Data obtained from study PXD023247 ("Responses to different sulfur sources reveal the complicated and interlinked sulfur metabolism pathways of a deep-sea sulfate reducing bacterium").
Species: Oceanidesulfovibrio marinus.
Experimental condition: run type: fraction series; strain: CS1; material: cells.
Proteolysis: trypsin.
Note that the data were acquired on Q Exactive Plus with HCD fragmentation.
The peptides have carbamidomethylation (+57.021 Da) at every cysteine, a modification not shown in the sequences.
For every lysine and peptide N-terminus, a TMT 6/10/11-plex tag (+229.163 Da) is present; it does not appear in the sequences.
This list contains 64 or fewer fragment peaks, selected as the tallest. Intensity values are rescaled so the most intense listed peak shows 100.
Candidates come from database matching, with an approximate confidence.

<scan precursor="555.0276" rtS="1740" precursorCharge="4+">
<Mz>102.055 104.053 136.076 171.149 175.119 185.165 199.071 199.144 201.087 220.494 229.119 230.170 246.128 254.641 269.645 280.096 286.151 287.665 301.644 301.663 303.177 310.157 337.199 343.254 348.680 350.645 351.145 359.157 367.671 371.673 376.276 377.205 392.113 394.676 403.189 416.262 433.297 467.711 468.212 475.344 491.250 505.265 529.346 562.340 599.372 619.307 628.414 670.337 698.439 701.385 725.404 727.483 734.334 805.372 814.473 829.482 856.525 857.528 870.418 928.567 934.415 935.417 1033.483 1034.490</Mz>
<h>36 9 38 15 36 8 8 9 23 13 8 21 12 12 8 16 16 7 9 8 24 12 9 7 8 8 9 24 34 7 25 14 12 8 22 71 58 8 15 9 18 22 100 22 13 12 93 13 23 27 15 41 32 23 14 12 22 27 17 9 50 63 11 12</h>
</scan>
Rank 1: AM[+15.9949]GPVIDEM[+15.9949]ASEYEGK, 90%
PTMs: oxidation on M2 and oxidation on M9
Calculated mass: 2216.0747 Da
Error: +3.0 ppm
Matched intensity: 21%
Cleavages seen: 7 of 15
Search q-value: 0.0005
Protein: Thioredoxin (trxA, A0A6P1ZII2)
Protein's organism: Oceanidesulfovibrio marinus
Neutral mass: 2216.081 Da
Order not fixed by the main ion series: A1-G3, P4-V5, D7-E12
Marked peaks: 376.276: y1; 433.297: y2; 562.340: y3; 725.404: y4; 505.265: b3; 701.385: b5; 814.473: b6; 102.055: E immonium; 104.053: M immonium; 136.076: Y immonium; 230.170: whole tag
Likely interfering peptide: M[+15.9949]NQDAEVVLIQR (3+, m/z 554.30): 175.119: y1; 303.177: y2; 416.262: y3; 491.250: b2; 529.346: y4; 619.307: b3; 628.414: y5; 727.483: y6; 734.334: b4; 805.372: b5; 856.525: y7; 934.415: b6; 1033.483: b7